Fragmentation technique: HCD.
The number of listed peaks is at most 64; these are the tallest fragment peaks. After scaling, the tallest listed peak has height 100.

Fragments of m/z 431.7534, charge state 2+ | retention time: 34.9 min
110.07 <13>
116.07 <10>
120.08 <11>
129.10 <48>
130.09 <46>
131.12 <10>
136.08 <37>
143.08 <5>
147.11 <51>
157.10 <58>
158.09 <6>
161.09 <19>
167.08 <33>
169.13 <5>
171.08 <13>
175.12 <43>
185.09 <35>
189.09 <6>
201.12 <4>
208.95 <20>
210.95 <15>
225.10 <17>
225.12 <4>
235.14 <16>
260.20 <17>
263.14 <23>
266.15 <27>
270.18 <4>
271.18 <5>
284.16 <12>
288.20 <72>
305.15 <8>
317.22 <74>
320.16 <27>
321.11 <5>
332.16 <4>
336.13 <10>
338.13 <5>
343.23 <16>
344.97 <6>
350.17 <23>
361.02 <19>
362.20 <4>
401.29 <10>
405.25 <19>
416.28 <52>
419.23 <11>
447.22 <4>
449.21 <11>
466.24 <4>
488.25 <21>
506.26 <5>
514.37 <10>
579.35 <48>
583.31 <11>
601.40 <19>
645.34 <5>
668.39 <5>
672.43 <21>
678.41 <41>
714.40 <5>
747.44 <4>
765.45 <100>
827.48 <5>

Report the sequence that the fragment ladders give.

Precursor at m/z 431.7534 and 2+, hence neutral mass 861.492 Da.

Starting from water plus a proton (19.018), the y series reads from the C-terminus:
y1 147.11: +128.09 = K
y2 260.20: +113.09 = L/I
y3 317.22: +57.02 = G
y4 416.28: +99.06 = V
y5 579.35: +163.07 = Y
y6 678.41: +99.06 = V
y7 765.45: +87.04 = S
From the last y ion to the intact peptide (MH+): 97.05 = P

b-ion series, N-terminus onward, starting at 1.007 (a proton):
b2 185.09: +184.08 = maybe P + S; order not shown
b3 284.16: +99.07 = V
b4 447.22: +163.06 = Y

PSVYVGLK is the matched peptide, and its calculated mass is 861.496 Da. Telling L from I takes more than these masses.

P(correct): 99%
Fragment assignments:
147.11 y1
260.20 y2
317.22 y3
416.28 y4
579.35 y5
678.41 y6
765.45 y7
185.09 b2
284.16 b3
447.22 b4
129.10 y1-H2O
130.09 y1-NH3
747.44 y7-H2O
167.08 b2-H2O
266.15 b3-H2O
157.10 a2
419.23 a4
235.14 internal VY-CO
263.14 internal VY
270.18 internal VGL
320.16 internal YVG
332.16 internal SVY-H2O
350.17 internal SVY
362.20 internal VYV
136.08 imm Y